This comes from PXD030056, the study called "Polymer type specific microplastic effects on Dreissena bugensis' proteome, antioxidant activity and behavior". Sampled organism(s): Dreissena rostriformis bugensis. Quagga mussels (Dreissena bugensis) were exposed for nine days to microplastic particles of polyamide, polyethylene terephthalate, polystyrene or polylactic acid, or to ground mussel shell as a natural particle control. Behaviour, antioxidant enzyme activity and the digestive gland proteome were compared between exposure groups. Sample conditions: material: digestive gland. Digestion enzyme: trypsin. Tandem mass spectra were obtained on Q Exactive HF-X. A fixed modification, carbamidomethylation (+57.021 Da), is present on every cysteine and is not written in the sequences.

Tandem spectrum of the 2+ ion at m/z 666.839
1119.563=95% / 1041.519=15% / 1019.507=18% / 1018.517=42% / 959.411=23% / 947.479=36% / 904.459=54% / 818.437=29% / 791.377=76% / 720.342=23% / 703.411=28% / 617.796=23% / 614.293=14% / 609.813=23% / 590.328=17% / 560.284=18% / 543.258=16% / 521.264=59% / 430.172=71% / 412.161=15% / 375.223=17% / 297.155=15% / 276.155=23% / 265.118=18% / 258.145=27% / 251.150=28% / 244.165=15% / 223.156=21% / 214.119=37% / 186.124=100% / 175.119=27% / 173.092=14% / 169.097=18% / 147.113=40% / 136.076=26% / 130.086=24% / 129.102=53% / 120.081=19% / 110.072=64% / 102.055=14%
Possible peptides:
* NVTAEDLSEAKR (secure)
Modifications: none | Elemental formula: C54H93N17O22 | Bond coverage: 8 of 11 | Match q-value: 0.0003 | Protein: Leucine-rich melanocyte differentiation-associated protein (DPMN_034380, A0A9D4RJP9) | Position in protein: 176-187 | Neutral mass: 1331.663 Da | Stretches of unproven order: S8-K11
Fragment assignments: 175.119: y1, 590.328: y5, 703.411: y6, 818.437: y7, 947.479: y8, 1018.517: y9, 1119.563: y10, 560.284: y10²⁺, 609.813: y11²⁺, 214.119: b2, 297.155: b3-H2O, 186.124: a2, 102.055: imm E